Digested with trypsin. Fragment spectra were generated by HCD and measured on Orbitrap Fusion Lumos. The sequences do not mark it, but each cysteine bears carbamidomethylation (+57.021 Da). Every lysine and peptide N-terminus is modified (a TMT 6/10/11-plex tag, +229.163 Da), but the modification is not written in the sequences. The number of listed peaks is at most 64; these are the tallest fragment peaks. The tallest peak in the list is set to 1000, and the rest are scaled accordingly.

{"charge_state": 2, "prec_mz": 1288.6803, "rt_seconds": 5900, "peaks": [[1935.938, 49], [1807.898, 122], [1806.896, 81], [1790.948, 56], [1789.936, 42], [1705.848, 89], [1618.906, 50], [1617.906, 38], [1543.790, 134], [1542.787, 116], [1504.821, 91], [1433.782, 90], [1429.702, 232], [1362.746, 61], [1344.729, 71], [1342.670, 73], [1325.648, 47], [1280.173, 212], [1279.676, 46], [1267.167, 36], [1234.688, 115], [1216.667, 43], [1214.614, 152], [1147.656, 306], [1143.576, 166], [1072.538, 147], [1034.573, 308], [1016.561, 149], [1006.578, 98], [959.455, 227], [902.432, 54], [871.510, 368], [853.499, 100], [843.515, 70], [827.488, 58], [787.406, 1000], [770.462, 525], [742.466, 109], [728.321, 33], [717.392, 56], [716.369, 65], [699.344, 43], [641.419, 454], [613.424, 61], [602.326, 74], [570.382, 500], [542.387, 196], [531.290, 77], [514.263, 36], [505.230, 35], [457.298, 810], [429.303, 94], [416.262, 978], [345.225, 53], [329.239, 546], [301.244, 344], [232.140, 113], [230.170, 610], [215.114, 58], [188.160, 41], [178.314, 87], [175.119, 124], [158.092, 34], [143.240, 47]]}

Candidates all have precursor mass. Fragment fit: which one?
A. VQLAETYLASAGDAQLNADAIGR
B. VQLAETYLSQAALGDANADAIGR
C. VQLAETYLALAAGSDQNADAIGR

It's B: VQLAETYLSQAALGDANADAIGR.

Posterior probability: 0.99
Marked peaks:
mz,ion
175.119,y1
232.140,y2
345.225,y3
416.262,y4
531.290,y5
602.326,y6
716.369,y7
787.406,y8
902.432,y9
959.455,y10
1072.538,y11
1143.576,y12
1214.614,y13
1342.670,y14
1429.702,y15
1542.787,y16
1705.848,y17
1806.896,y18
1935.938,y19
329.239,b1
457.298,b2
570.382,b3
641.419,b4
770.462,b5
871.510,b6
1034.573,b7
1147.656,b8
1234.688,b9
1362.746,b10
1433.782,b11
1504.821,b12
1617.906,b13
158.092,y1-17
215.114,y2-17
514.263,y5-17
699.344,y7-17
1325.648,y14-17
853.499,b6-18
1016.561,b7-18
1216.667,b9-18
1344.729,b10-18
301.244,a1
429.303,a2
542.387,a3
613.424,a4
742.466,a5
843.515,a6
1006.578,a7
1279.676,precursor-18^2+
1280.173,precursor-17^2+
230.170,whole tag
1543.790,y16 13C
1618.906,b13 13C
1807.898,y18 13C